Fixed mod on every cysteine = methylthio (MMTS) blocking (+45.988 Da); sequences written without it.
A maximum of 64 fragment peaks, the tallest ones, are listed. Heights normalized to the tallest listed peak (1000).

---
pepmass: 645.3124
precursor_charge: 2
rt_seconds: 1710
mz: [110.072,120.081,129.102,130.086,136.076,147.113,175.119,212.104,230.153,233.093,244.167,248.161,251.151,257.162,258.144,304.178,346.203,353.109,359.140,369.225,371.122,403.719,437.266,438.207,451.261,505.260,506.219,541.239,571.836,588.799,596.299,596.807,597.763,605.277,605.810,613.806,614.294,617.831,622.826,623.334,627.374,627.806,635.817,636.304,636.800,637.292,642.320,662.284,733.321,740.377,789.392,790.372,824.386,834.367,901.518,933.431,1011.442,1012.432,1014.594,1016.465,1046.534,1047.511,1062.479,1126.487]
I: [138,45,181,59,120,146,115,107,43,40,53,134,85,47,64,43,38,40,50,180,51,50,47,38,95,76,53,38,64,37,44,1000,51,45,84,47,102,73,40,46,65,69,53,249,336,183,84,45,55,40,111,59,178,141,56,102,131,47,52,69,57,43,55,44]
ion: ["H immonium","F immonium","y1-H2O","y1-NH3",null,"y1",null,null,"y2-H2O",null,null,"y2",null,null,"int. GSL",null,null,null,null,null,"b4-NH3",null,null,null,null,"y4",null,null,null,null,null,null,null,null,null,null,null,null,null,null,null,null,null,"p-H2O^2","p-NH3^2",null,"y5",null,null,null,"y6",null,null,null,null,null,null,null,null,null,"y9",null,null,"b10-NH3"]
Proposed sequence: QDGSLFHQETK (confidence 99%)
PTMs: none
Chemical formula: C55H84N16O20
Precursor error: +4.2 ppm
Bonds covered: 6 of 10
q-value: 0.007
Residues the ladder does not order: Q1-D2, G3-L5, Q8-E9

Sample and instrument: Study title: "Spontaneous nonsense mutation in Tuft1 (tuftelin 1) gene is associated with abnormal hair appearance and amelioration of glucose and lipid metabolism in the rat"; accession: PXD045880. Biological source: Rattus norvegicus. Experimental condition: strain: BXH6 recombinant inbred; material: liver; genotype: wild type. Protease: trypsin. MS2 spectra: HCD, acquired on Orbitrap Exploris 480.